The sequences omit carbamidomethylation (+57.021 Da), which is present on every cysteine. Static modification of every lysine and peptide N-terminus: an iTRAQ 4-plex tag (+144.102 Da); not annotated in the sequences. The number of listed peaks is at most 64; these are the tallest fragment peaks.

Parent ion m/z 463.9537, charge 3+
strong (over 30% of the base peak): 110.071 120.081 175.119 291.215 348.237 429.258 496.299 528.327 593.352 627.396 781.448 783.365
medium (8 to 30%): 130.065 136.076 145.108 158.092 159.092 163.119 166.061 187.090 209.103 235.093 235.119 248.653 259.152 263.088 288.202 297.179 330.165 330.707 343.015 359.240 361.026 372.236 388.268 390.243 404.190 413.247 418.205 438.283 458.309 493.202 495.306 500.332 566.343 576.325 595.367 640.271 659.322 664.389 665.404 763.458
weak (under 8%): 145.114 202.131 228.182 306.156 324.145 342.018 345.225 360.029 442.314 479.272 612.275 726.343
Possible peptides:
* NLGVVVAPHALR [firm]
Modifications: only the fixed ones; Formula: C60[13C]3H108N19[15N]O15; Calculated mass: 1388.8374 Da; Precursor mass error: +1.3 ppm; Share of listed intensity explained: 51%; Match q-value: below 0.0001; Species: Mus musculus; Order not fixed by the main ion series: none
Interpreted peaks:
ion	m/z
y1	175.119
y2	288.202
y3	359.240
y4	496.299
y4 2+	248.653
y5	593.352
y5 2+	297.179
y6	664.389
y7	763.458
b1	259.152
b2	372.236
b3	429.258
b4	528.327
b5	627.396
y1-NH3	158.092
y4-NH3	479.272
y5-NH3	576.325
a4	500.332
int(HA)	209.103
int(PH)	235.119
int(APH)	306.156
immonium H	110.071
whole tag	145.108

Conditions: The sample is from Mus musculus. Recorded for this sample: material: sperm; itraq mix: Cmtm4 knockout and wild type. Proteolytic enzyme: trypsin. MS used: Q Exactive.